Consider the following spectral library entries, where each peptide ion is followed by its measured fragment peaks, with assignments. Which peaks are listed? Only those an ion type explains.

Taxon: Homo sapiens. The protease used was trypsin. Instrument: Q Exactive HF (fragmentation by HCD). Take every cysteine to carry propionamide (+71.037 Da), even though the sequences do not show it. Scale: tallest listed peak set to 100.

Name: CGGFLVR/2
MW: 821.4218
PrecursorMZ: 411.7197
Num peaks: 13
72.0817 59 imm. V
86.0973 100 imm. L/I
112.0874 6 imm. R-NH3
120.0815 28 imm. F
147.0589 20 a1
158.0933 6 y1-NH3
175.1197 33 y1
232.0758 5 b2
274.1888 7 y2
289.0978 3 b3
387.2723 6 y3
591.3665 9 y5
648.3824 13 y6
Estimated confidence: 0.99

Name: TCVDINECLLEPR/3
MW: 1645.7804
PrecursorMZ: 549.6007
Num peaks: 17
158.0922 5 y1-NH3
175.1192 41 y1
201.1232 23 internal DI-CO
229.1184 14 internal DI
248.1060 16 a2
255.1446 16 y2-NH3
272.1716 100 y2
276.1009 29 b2
375.1677 4 b3
383.2018 4 y3-H2O
389.1459 5 internal CVD
401.2170 20 y3
490.1966 36 b4
514.2988 77 y4
627.3824 46 y5
801.4254 26 y6
846.3729 8 b7
Estimated confidence: 0.99

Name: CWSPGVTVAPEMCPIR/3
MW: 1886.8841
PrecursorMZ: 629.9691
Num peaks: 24
155.0816 6 internal PG
159.0917 12 imm. W
173.1286 11 internal VT-CO
175.1191 14 y1
199.1075 8 internal PE-CO
201.1231 9 internal VT
227.1024 15 internal PE
254.1489 5 internal PGV
333.1376 4 a2
361.1328 8 b2
368.2281 5 y3-NH3
385.2552 8 y3
448.1662 13 b3
458.7220 22 y7++
494.2413 7 y8++
559.3055 9 y4
602.2404 11 b5
690.3433 28 y5
701.3019 9 b6
784.3432 24 b7-H2O
802.3577 18 b7
819.3873 15 y6
916.4366 100 y7
987.4744 21 y8
Estimated confidence: 0.99

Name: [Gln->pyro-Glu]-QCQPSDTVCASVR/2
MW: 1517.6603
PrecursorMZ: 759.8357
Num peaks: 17
175.1189 40 y1
258.0897 14 a2
286.0852 19 b2
300.1191 15 internal PSD
361.2185 16 y3
401.1647 9 internal PSDT
414.1420 19 b3
432.2547 20 y4
553.2710 22 y10++
606.3019 50 y5
608.2965 12 y11-H2O++
705.3762 14 y6
806.4197 31 y7
921.4438 16 y8
1008.4758 20 y9
1087.5103 9 y10-H2O
1105.5305 100 y10
Estimated confidence: 0.99

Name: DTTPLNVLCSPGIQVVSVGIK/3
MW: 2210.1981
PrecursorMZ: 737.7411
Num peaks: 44
155.0814 26 internal PG
183.1493 14 internal PL-CO
185.0921 10 internal SP
189.0868 12 a2
199.0714 38 b2-H2O
211.1435 14 internal PL
214.1186 12 internal NV
217.0824 12 b2
228.1339 8 internal LN
242.1131 10 internal SPG
242.1498 7 internal IQ
260.1425 10 internal LC-CO
268.1657 13 internal PGI
288.1380 10 internal LC
300.1191 50 b3-H2O
317.2192 33 y3
325.1870 73 internal PLN
327.2032 23 internal LNV
343.1973 8 internal VSVG
406.2551 19 y8-H2O++
416.2864 19 y4
424.2553 48 internal PLNV
495.2932 19 internal PGIQV
503.3192 60 y5
548.8400 82 y11++
583.3475 7 y12-H2O++
592.3577 14 y12++
594.3635 13 internal PGIQVV
602.3879 77 y6
642.3107 14 b6
701.4553 71 y7
723.3633 14 b7-H2O
724.3553 16 b7-NH3
741.3775 33 b7
812.4927 34 y8-NH3
829.5139 100 y8
836.4495 7 b8-H2O
854.4636 9 b8
942.5968 19 y9
999.6240 32 y10
1096.6705 97 y11
1183.7068 44 y12
1357.7562 27 y13
1470.8501 11 y14
Estimated confidence: 0.99